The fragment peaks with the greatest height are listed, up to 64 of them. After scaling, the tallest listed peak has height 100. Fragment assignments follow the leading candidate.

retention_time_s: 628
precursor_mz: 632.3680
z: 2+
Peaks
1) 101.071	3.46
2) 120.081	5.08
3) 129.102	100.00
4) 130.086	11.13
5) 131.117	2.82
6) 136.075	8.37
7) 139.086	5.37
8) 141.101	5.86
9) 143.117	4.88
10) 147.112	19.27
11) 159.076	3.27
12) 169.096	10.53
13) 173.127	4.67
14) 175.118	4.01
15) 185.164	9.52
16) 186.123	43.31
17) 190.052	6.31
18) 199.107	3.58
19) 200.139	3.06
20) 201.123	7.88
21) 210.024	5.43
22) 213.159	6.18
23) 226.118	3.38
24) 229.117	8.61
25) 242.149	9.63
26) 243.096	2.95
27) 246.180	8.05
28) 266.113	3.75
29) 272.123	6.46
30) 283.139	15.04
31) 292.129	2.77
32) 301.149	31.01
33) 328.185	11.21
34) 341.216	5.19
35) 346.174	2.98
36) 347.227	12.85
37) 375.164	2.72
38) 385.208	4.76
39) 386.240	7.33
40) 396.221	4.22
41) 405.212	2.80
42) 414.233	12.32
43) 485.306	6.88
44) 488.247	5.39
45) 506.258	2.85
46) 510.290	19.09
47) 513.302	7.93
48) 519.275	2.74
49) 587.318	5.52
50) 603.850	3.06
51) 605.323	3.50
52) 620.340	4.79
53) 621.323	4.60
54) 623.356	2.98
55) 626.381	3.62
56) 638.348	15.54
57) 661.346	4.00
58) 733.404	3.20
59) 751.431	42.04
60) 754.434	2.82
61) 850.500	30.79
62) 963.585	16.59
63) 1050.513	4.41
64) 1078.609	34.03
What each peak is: 101.071 immonium Q, 129.102 y1-H2O, 130.086 y1-NH3, 136.075 immonium Y, 147.112 y1, 169.096 b2-NH3, 173.127 TV-CO internal, 185.164 LV-CO internal, 186.123 b2, 201.123 TV internal, 213.159 LV internal, 229.117 DL internal, 242.149 LQ internal, 246.180 y2, 283.139 b3-H2O, 292.129 QY internal, 301.149 b3, 328.185 DLV internal, 341.216 VLQ internal, 347.227 y3, 386.240 a4, 396.221 b4-H2O, 405.212 LQY internal, 414.233 b4, 485.306 a5, 506.258 LQYT internal, 510.290 y4, 513.302 b5, 603.850 y10(2+), 620.340 y5-H2O, 621.323 y5-NH3, 623.356 prec-H2O(2+), 626.381 b6, 638.348 y5, 751.431 y6, 850.500 y7, 963.585 y8, 1078.609 y9
Putative peptide: GKDLVLQYTVK
How sure: 0.99
Other possibilities: none in contention
Modifications: none
Elemental formula: C58H98N14O17
Precursor error: -1.6 ppm
Matched intensity: 84%
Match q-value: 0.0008
Source protein: Calreticulin (crtA, Q23858)
Precursor neutral mass: 1262.721 Da

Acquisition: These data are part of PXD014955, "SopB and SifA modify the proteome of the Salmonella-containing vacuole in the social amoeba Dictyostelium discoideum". Species listed for the study: Dictyostelium discoideum and Salmonella enterica subsp. enterica serovar Typhimurium str. 14028S. Experimental condition: fraction: gel slice 5. The sample was digested using trypsin. The mass spectrometer used was Q Exactive, with HCD as the fragmentation method.